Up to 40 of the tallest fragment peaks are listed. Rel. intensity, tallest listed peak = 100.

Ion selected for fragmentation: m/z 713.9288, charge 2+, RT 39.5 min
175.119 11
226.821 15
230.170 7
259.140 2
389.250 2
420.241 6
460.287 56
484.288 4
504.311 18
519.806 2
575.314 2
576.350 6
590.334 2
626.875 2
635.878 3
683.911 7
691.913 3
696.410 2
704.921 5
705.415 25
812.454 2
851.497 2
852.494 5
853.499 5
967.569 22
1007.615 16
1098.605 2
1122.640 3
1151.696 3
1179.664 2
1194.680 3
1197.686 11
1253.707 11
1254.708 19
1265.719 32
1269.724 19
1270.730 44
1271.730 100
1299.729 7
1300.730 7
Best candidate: [TMTpro]-DK[TMTpro]DALTR, confident
Formula: C49[13C]14H109N13[15N]4O19
Explained intensity: 36%
Cleavages seen: 6 of 6
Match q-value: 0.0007
Neutral mass: 1425.843 Da
Fragment annotation:
- 460.287: y4
- 705.415: precursor-NH3^2
- 967.569: b3
- 504.311: y6^2
- 1007.615: y6
- 175.119: y1
- 420.241: b1
- 576.350: b5^2
- 704.921: precursor-H2O^2
- 1151.696: b5
- 389.250: y3
- 519.806: b4^2
- 575.314: y5
- 259.140: y2-NH3
- 626.875: b6^2

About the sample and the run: Proteins were cut into peptides with trypsin. MS used: Orbitrap Fusion Lumos.